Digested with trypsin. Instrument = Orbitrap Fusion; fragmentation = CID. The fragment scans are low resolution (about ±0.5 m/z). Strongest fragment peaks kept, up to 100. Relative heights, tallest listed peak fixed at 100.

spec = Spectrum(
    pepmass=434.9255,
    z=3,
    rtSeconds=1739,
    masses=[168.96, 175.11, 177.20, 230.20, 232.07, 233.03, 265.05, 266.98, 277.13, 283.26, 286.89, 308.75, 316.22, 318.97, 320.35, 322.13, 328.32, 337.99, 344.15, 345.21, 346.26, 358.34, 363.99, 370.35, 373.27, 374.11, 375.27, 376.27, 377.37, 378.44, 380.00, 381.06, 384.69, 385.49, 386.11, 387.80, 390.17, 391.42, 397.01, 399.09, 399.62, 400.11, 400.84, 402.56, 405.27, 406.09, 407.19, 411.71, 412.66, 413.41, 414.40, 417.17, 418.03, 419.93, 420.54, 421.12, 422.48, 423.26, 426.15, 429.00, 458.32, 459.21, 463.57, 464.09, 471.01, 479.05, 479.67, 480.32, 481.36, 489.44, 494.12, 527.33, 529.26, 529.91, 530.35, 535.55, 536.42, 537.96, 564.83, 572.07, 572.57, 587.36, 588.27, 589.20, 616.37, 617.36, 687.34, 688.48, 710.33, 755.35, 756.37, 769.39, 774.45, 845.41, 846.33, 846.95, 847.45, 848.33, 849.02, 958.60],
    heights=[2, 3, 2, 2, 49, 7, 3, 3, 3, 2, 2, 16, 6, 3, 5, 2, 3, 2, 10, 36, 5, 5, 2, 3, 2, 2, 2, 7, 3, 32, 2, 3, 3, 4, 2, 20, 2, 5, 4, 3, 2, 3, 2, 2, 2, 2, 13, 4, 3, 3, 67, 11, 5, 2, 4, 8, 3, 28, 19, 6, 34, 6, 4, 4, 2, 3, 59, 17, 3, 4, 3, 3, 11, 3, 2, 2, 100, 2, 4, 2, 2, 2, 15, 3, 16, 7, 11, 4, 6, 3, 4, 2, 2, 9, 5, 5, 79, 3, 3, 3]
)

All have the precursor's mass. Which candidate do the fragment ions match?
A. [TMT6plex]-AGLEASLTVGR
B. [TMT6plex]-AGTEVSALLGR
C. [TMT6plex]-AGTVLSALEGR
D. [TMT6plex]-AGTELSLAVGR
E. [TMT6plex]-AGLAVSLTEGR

B ([TMT6plex]-AGTEVSALLGR).

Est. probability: 99%
What each peak is:
ion	m/z
b9^2	536.42
b7-18^2	414.40
b8^2	479.67
y2	232.07
y3	345.21
y4	458.32
b6^2	387.80
y6^2	308.75
y6	616.37
b4	588.27
y5	529.26
b5	687.34
b5^2	344.15
b7	845.41
y6+i	617.36
b7+i	846.33
b5+i	688.48
b6-18	756.37
y1	175.11
b8	958.60
b4+i	589.20
b6	774.45